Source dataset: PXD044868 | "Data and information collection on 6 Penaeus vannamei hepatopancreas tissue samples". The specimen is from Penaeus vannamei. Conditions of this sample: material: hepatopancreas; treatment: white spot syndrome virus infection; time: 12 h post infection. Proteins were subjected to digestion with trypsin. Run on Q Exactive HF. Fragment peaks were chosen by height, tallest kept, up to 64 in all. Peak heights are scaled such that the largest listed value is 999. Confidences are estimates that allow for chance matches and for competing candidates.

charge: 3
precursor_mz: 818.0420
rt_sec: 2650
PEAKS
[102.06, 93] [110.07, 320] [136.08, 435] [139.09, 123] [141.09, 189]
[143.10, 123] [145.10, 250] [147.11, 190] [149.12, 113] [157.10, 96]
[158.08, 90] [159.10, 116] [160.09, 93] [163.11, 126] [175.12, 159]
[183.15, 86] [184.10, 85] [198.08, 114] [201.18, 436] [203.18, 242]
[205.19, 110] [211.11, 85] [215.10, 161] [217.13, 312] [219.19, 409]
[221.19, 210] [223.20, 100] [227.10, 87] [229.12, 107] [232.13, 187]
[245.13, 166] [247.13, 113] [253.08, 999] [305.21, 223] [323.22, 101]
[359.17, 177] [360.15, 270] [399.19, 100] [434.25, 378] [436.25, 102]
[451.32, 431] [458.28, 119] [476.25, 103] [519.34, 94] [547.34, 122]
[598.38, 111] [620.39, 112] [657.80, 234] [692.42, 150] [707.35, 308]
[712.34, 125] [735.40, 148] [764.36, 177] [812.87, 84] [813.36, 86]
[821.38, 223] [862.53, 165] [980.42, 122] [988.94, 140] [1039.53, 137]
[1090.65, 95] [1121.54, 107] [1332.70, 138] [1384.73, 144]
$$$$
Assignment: [iTRAQ8plex]-ELC[Carbamidomethyl]PSHDGNVNNYGDPFNV
Estimated probability: 90%
Elemental formula: C98[13C]7H154N29[15N]O36S | Calculated mass: 2451.1068 Da | Intensity explained: 31% | Bonds covered: 8 of 18 | Measured neutral mass: 2451.104 Da | Stretches of unproven order: C3-N9, Y13-D15, P16-F17, N18-V19
Fragment annotation: imm(Y) (136.08); b1 (434.25); imm(H) (110.07); b10++ (707.35); internal DPF (360.15); b9++ (657.80); b12++ (821.38); y2 (232.13); b11++ (764.36); internal PFN (359.17); y2-NH3 (215.10); b15++ (988.94); b15-NH3++ (980.42); b2 (547.34); y4 (476.25); a2 (519.34); imm(E) (102.06); b12-NH3++ (812.87)